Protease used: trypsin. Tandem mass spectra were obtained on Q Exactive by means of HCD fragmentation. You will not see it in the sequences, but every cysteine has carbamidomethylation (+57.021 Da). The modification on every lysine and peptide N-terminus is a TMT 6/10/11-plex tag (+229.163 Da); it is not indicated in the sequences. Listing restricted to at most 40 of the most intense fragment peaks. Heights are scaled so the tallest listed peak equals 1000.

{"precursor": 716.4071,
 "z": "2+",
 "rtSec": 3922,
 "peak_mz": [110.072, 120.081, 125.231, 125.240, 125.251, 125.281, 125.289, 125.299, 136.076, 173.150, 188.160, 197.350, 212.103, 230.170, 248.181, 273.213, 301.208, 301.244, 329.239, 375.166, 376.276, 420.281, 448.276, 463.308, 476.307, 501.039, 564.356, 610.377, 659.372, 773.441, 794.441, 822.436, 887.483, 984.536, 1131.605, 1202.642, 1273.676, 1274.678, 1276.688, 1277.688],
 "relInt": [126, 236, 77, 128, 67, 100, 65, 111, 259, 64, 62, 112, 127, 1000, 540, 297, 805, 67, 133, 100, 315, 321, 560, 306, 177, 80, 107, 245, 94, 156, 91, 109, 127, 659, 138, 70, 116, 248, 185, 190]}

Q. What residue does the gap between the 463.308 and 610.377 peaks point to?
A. The peaks are 147.069 apart, matching phenylalanine (F) with residue mass 147.068.

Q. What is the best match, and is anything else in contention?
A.
- AFPNYFSK (99%)

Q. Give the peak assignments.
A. 376.28 y1 | 463.31 y2 | 610.38 y3 | 773.44 y4 | 887.48 y5 | 984.54 y6 | 1131.61 y7 | 301.21 b1 | 448.28 b2 | 659.37 b4 | 822.44 b5 | 273.21 a1 | 420.28 a2 | 794.44 a5 | 212.10 PN internal | 375.17 PNY internal | 120.08 imm F | 136.08 imm Y | 230.17 tag ion

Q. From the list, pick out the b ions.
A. b1, b2, b4 and b5.

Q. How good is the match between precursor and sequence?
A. Using the theoretical m/z of 716.4055, one obtains an error of +2.3 ppm.

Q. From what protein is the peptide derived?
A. Cytochrome b-c1 complex subunit 8 (uqcrq, A0A8C5F541), residues 26 to 33.

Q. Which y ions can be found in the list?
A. y1, y2, y3, y4, y5, y6 and y7.